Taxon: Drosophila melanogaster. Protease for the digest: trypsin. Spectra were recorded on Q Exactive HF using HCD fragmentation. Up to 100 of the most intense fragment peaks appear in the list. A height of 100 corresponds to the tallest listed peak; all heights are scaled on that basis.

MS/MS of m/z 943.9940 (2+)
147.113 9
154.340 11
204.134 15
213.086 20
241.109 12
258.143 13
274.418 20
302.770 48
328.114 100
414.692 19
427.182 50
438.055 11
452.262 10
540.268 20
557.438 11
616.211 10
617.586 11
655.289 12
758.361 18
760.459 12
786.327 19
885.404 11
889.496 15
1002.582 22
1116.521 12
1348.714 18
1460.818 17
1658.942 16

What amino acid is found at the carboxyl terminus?
Lysine (K)

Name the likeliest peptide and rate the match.
DPDVLDMVIETLTQIGK (prob. 99%)

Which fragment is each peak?
147.113 y(1), 204.134 y(2), 760.459 y(7), 889.496 y(8), 1002.582 y(9), 1460.818 y(13), 213.086 b(2), 328.114 b(3), 427.182 b(4), 540.268 b(5), 655.289 b(6), 786.327 b(7), 885.404 b(8)

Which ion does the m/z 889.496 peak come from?
The ion y(8) gives the peak at m/z 889.496; it corresponds to the last 8 residues (ETLTQIGK), charge 1+.